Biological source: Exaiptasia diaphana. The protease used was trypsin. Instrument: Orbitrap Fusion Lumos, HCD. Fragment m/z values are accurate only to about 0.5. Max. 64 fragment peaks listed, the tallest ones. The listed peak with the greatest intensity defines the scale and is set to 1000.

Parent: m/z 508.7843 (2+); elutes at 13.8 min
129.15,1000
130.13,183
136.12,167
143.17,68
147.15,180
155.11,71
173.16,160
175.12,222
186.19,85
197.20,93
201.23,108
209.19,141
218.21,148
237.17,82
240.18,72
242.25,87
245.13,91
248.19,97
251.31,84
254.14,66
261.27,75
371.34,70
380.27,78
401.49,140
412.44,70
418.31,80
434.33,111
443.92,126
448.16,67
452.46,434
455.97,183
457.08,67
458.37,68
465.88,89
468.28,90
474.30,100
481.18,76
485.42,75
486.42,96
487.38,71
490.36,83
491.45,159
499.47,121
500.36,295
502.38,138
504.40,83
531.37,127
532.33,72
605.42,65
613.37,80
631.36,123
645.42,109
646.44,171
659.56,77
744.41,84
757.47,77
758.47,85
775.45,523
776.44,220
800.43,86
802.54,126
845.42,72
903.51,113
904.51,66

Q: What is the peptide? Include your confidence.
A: IKEDLAEAK
Assignment confidence: 99%

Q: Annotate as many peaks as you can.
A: y1-H2O 129.15 | y1 147.15 | y2 218.21 | b2 242.25 | b3 371.34 | y4 418.31 | y8^2 452.46 | a4 458.37 | b4-H2O 468.28 | b4 486.42 | y5 531.37 | y6 646.44 | y7-H2O 757.47 | y7 775.45 | y7 isotope 776.44 | y8 903.51 | y8 isotope 904.51

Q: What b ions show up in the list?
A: b2, b3 and b4.